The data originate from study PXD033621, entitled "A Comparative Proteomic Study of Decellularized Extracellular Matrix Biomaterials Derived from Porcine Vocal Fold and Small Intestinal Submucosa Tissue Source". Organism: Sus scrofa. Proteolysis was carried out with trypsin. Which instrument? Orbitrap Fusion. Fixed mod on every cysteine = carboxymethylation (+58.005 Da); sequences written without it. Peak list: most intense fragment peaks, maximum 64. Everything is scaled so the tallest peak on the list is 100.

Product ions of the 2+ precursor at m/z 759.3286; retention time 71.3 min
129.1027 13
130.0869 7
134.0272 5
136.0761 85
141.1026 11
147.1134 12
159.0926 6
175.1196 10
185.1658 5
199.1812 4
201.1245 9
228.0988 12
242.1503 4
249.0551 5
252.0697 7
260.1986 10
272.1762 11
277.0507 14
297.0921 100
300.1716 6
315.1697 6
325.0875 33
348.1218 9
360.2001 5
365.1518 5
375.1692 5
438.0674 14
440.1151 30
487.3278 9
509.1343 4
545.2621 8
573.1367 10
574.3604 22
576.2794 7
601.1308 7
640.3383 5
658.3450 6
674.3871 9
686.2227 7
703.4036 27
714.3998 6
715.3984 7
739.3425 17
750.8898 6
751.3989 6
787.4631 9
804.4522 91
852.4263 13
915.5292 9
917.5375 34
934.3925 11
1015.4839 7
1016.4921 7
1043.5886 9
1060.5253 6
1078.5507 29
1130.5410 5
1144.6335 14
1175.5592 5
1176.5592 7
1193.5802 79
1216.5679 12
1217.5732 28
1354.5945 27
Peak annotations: y1 (147.1134); y2 (260.1986); y4 (487.3278); y5 (574.3604); y6 (703.4036); y7 (804.4522); y8 (917.5375); y9 (1078.5507); y10 (1193.5802); y11 (1354.5945); b2 (325.0875); b3 (440.1151); b4 (601.1308); y1-H2O (129.1027); y1-NH3 (130.0869); y10-H2O (1175.5592); y10-NH3 (1176.5592); a2 (297.0921); a4 (573.1367); int CD-CO (249.0551); int CD (277.0507); int SNL (315.1697); int CDC (438.0674); Imm-Y (136.0761)
Sequence: YCDCLTESNLIK
P(correct): 0.99
Modified residues: only the fixed ones
Chemical formula: C63H100N14O25S2
Calculated monoisotopic mass: 1516.6425 Da
Mass error: +0.1 ppm
Share of listed intensity explained: 67%
Bonds covered: 10 of 11
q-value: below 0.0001
Measured neutral mass: 1516.643 Da
Residues the ladder does not order: N9-L10